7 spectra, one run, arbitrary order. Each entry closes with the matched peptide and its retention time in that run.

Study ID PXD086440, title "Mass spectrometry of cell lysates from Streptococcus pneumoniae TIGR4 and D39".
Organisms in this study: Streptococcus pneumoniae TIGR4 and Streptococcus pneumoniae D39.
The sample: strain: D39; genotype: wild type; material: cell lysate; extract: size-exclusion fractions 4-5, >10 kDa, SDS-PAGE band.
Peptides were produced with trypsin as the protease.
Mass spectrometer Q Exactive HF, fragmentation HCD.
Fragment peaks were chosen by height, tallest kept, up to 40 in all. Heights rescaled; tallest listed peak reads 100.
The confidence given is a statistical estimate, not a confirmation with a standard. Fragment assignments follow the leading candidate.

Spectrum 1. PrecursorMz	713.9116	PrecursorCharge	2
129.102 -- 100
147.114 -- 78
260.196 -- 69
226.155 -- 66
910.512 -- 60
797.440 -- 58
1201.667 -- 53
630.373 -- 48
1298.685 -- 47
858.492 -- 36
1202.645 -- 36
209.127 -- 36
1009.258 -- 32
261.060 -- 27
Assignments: y1-H2O at 129.10, y1 at 147.11, b2-NH3 at 209.13, b2 at 226.16, y2 at 260.20, y5 at 630.37, b7 at 797.44, y7 at 858.49, b8 at 910.51, y10 at 1201.67
What it could be:
1. KPTELEVLQEIK	0.99
Recorded at 68.1 min

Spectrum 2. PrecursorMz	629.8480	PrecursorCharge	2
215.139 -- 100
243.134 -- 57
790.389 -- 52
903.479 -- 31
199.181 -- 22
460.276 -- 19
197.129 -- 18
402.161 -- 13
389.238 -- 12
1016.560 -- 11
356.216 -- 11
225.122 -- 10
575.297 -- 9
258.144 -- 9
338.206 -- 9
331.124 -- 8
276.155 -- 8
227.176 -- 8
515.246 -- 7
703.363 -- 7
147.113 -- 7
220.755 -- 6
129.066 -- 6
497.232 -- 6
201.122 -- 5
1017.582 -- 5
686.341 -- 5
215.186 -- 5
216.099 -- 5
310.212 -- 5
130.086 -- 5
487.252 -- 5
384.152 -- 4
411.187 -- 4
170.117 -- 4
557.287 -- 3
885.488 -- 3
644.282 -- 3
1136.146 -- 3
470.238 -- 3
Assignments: y1-NH3 at 130.09, y1 at 147.11, internal II-CO at 199.18, internal LS at 201.12, a2 at 215.14, internal SQ at 216.10, b2-H2O at 225.12, internal II at 227.18, b2 at 243.13, y2-H2O at 258.14, y2 at 276.16, internal SQD at 331.12, b3-H2O at 338.21, b3 at 356.22, y3 at 389.24, internal SQDA at 402.16, y4 at 460.28, y5-H2O at 557.29, y5 at 575.30, y6 at 703.36, y7 at 790.39, y8 at 903.48, y9 at 1016.56
What it could be:
1. EIILSQDALEK	0.99
Recorded at 60.6 min

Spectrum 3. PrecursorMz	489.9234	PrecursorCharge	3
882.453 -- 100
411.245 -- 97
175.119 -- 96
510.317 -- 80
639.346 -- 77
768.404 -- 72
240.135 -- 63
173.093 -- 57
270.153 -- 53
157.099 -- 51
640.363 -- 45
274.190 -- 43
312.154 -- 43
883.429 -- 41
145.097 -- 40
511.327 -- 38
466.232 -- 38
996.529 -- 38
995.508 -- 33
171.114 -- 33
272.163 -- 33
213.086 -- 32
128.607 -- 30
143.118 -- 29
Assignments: internal TA-CO at 145.10, b2 at 157.10, internal TA at 173.09, y1 at 175.12, b3-H2O at 240.14, y2 at 274.19, y3 at 411.25, y4 at 510.32, y5 at 639.35, y6 at 768.40, y7 at 882.45, y8 at 995.51
What it could be:
1. VGTAGSLNEEVHVR	0.99
Recorded at 50.6 min

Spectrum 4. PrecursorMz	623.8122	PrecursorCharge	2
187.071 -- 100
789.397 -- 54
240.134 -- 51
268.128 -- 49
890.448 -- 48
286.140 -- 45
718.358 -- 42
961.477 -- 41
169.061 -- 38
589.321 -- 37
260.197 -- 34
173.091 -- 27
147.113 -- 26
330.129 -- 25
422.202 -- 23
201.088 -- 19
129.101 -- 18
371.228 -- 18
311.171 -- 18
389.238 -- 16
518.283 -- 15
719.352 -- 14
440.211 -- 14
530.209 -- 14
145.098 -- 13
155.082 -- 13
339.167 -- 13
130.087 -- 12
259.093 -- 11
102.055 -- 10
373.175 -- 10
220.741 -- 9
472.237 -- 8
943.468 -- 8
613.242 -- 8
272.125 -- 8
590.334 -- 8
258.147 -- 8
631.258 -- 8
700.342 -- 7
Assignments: a1 at 102.06, y1-H2O at 129.10, y1-NH3 at 130.09, internal AT-CO at 145.10, y1 at 147.11, internal AT-H2O at 155.08, b2-H2O at 169.06, internal AT at 173.09, b2 at 187.07, internal AE at 201.09, a3 at 258.15, internal EE at 259.09, y2 at 260.20, b3-H2O at 268.13, internal AEA at 272.13, b3 at 286.14, internal EAE at 330.13, b4-H2O at 339.17, y3-H2O at 371.23, y3 at 389.24, b5-H2O at 440.21, y9-H2O^2 at 472.24, y4 at 518.28, y5 at 589.32, y6-H2O at 700.34, y6 at 718.36, y7 at 789.40, y8 at 890.45, y9-H2O at 943.47, y9 at 961.48
What it could be:
1. EGVATAEAEEIK	0.99
Recorded at 48.5 min

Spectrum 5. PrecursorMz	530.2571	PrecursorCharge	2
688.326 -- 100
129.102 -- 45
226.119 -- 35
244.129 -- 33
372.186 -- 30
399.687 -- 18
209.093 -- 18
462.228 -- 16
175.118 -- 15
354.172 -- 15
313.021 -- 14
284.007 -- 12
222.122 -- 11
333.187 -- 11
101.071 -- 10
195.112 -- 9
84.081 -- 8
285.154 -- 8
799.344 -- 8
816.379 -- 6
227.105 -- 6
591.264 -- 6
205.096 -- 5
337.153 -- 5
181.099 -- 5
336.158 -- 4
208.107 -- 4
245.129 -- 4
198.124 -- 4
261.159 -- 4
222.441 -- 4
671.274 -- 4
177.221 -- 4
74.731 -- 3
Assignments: imm K-NH3 at 84.08, imm Q at 101.07, y1 at 175.12, b2-H2O at 226.12, b2-NH3 at 227.11, b2 at 244.13, y3 at 333.19, b3-H2O at 354.17, b3 at 372.19, b7^2 at 399.69, y4 at 462.23, y5 at 591.26, y6 at 688.33, y7-NH3 at 799.34, y7 at 816.38
What it could be:
1. DKQPEEASR	0.99
Recorded at 16.8 min

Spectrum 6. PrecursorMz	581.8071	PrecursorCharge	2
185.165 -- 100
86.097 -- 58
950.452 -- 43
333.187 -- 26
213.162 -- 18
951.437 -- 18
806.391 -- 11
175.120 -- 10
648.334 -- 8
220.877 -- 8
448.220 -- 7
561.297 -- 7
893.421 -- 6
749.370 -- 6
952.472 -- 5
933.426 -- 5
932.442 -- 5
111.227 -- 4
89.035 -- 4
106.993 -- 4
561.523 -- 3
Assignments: imm L/I at 86.10, y1 at 175.12, a2 at 185.17, b2 at 213.16, y3 at 333.19, y4 at 448.22, y5 at 561.30, y6 at 648.33, y7 at 749.37, y8 at 806.39, y9 at 893.42, y10-H2O at 932.44, y10-NH3 at 933.43, y10 at 950.45
What it could be:
1. VIGSGTSLDSAR	0.99
Recorded at 45.7 min

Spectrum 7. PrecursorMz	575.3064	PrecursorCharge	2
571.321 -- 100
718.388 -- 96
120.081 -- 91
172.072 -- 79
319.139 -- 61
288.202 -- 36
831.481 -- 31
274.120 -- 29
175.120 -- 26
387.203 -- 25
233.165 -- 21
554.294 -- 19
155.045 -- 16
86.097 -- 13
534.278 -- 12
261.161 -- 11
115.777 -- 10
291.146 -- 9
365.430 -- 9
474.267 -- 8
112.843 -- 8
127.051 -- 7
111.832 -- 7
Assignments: imm L/I at 86.10, imm F at 120.08, b2-NH3 at 155.05, b2 at 172.07, y1 at 175.12, internal FI-CO at 233.17, internal FI at 261.16, y2 at 288.20, a3 at 291.15, b3 at 319.14, y4 at 474.27, y5-NH3 at 554.29, y5 at 571.32, y6 at 718.39, y7 at 831.48
What it could be:
1. GNFIFPGELR	0.99
Recorded at 71.4 min